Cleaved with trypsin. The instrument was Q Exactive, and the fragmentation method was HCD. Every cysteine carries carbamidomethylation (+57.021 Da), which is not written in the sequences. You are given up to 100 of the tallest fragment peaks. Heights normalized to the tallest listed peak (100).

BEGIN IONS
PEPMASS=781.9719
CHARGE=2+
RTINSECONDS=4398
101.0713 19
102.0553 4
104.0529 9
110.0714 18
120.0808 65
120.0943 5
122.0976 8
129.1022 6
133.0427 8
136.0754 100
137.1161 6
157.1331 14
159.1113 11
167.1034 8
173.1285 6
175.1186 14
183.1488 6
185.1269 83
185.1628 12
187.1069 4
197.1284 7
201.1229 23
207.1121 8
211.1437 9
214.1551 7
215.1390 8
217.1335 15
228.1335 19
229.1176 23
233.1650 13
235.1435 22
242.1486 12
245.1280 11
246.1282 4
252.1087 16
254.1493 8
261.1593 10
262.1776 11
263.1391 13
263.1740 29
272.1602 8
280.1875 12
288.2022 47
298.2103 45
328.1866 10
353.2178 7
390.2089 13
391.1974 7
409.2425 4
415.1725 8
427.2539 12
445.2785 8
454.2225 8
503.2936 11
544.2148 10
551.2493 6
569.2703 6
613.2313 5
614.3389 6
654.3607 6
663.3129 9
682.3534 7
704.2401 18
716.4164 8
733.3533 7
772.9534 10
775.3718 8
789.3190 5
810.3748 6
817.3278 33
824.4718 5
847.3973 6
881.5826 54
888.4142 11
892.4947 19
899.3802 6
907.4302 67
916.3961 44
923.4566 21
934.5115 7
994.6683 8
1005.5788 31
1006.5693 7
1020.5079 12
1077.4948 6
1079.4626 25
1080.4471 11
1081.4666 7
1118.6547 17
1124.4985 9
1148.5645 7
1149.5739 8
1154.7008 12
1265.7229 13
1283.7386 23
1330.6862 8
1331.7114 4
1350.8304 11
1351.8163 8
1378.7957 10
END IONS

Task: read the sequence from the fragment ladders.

Precursor m/z = 781.9719, charge = 2+, neutral mass = 1561.929 Da.

Here is the y series, read from the C-terminus and starting from water plus a proton (19.018):
y1 185.1269: +166.1091 = R(+10.01)
y2 298.2103: +113.0834 = L/I
y3 445.2785: +147.0682 = F
y 881.5826: +436.3041 = a gap of unknown composition
y 994.6683: +113.0857 = L/I
y 1154.7008: +160.0325 = C(+57.02)
y 1283.7386: +129.0378 = E
Remaining mass between the last y ion and MH+: 279.20 = a gap of unknown composition

The b ions, taken from the N-terminus, build up from a proton (1.007):
b 409.2425: +408.2352 = a gap of unknown composition
b 569.2703: +160.0278 = C(+57.02)
b 682.3534: +113.0831 = L/I
b 892.4947: +210.1413 = possibly L/I + P (order not shown)
b 1005.5788: +113.0841 = L/I
b 1118.6547: +113.0759 = L/I
b 1265.7229: +147.0682 = F
b 1378.7957: +113.0728 = L/I
Interval from the last b ion to the full peptide (MH+ less H2O): 166.13 = R(+10.01)

What the steps support is [279.20 Da]ECL[210.1413 Da]LLFLR[+10.0083]; they leave the rest open. Each L may be isoleucine.

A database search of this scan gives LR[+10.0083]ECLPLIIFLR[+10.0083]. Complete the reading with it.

LR[+10.0083] accounts for the 279.20 gap (calc. 279.193).
PL accounts for the 210.1413 gap (calc. 210.137).
Total: 1561.928 Da calculated, 1561.929 Da from the precursor.

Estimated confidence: 0.99
Labelled peaks:
102.0553 immonium E
120.0808 immonium F
133.0427 immonium C(cam)
185.1269 y1
263.1740 b2-NH3
298.2103 y2
390.2089 b6^2
409.2425 b3
445.2785 y3
503.2936 b8^2
569.2703 b4
654.3607 a5
682.3534 b5
716.4164 y11-H2O^2
772.9534 precursor-H2O^2
881.5826 y7
892.4947 b7
994.6683 y8
1005.5788 b8
1118.6547 b9
1154.7008 y9
1265.7229 b10
1283.7386 y10
1378.7957 b11